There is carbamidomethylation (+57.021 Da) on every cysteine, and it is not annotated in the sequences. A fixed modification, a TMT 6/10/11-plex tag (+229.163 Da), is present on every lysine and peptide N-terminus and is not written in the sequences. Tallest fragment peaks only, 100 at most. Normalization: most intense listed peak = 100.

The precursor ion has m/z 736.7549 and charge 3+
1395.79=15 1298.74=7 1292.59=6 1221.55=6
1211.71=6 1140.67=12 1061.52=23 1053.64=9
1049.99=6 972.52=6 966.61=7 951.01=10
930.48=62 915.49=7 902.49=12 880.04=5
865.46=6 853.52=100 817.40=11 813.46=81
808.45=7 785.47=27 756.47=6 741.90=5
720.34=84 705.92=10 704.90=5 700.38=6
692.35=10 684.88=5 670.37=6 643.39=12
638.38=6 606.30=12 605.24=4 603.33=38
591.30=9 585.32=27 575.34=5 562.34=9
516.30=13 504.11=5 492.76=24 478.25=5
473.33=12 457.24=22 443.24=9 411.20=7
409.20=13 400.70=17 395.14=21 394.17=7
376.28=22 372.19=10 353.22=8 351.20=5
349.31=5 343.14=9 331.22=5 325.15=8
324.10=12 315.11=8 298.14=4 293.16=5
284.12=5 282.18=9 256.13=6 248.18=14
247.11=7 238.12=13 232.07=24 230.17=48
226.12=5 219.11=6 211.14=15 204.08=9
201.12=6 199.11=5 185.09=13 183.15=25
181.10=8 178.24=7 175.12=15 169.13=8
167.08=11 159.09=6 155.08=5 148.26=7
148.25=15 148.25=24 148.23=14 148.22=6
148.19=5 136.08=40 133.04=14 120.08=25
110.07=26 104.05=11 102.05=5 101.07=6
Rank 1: AGSASPIPSASSLPLAALNVR (confidence 0.99)
Modified residues: only the fixed ones
Formula: C94[13C]4H167N26[15N]O30
Theoretical neutral mass: 2207.2477 Da
Share of listed intensity explained: 33%
Cleavages seen: 13 of 20
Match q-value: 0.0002
From protein: Myeloid differentiation primary response protein MyD88 (MYD88, A0ABI7WPI4)
Residues: 8-28
Species: Felis catus
Precursor neutral mass: 2207.243 Da
Order not shown by the fragments: A1-A4, A16-V20
What each peak is: {"853.52": "y8", "813.46": "b7", "230.17": "intact tag", "603.33": "b5", "585.32": "b5-H2O", "785.47": "a7", "1395.79": "y14", "175.12": "y1", "238.12": "int ASP-H2O", "516.30": "b4", "643.39": "y6", "1140.67": "y11", "1053.64": "y10", "282.18": "int PLA", "353.22": "int PLAA", "1298.74": "y13", "966.61": "y9", "1211.71": "y12", "256.13": "int ASP", "700.38": "b6", "756.47": "y7", "575.34": "a5"}

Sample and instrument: The origin of the sample is Felis catus. For digestion, trypsin was used. Which instrument? Orbitrap Fusion Lumos.